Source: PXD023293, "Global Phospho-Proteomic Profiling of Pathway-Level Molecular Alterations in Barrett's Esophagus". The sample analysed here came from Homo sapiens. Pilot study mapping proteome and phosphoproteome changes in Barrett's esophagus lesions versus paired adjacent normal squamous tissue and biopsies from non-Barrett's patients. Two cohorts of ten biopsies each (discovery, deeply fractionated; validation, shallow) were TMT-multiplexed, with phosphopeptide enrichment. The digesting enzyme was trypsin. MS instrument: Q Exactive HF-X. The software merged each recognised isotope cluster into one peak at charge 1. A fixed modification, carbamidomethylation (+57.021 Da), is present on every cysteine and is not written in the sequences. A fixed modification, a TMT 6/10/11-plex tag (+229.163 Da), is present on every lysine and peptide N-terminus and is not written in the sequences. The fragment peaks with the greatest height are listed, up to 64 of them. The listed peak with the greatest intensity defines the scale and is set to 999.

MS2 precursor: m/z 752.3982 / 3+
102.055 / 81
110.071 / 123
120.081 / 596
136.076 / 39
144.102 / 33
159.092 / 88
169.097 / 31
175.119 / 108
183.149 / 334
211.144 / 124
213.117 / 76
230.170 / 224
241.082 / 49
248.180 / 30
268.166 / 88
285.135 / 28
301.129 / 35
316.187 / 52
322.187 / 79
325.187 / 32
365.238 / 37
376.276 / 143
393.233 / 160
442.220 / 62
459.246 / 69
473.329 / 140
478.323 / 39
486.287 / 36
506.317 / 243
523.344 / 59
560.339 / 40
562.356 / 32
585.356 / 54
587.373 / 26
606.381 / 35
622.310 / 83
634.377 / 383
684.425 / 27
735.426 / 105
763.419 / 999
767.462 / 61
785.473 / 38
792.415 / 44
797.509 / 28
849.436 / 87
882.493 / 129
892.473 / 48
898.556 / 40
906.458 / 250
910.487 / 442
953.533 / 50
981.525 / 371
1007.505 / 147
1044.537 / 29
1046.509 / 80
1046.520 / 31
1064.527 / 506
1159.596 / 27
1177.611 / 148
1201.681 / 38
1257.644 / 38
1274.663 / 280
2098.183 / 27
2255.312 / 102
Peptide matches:
#1 YLQEFAPLGTGGGLYHFR, 99%
Modifications: only the fixed ones
Calculated monoisotopic mass: 2254.1738 Da
Precursor mass error: -0.4 ppm
Explained intensity: 83%
Protein match: Mannose-1-phosphate guanylyltransferase regulatory subunit alpha (GMPPA, Q96IJ6)
Species: Homo sapiens
Residues whose order the peaks leave open: G13-L14
Peak assignments: 102.06 [imm E]; 110.07 [imm H]; 120.08 [imm F]; 136.08 [imm Y]; 169.10 [internal AP]; 175.12 [y1]; 183.15 [internal PL-CO]; 211.14 [internal PL]; 230.17 [intact tag]; 268.17 [internal PLG]; 285.14 [internal HF]; 301.13 [internal YH]; 322.19 [y2]; 365.24 [a1]; 393.23 [b1]; 442.22 [y3-NH3]; 459.25 [y3]; 478.32 [a2]; 506.32 [b2]; 606.38 [a3]; 622.31 [y4]; 634.38 [b3]; 735.43 [a4]; 763.42 [b4]; 792.42 [y6]; 849.44 [y7]; 882.49 [a5]; 892.47 [b5-H2O]; 906.46 [y8]; 910.49 [b5]; 953.53 [a6]; 981.53 [b6]; 1007.51 [y9]; 1046.52 [y10-H2O]; 1064.53 [y10]; 1159.60 [y11-H2O]; 1177.61 [y11]; 1257.64 [y12-NH3]; 1274.66 [y12]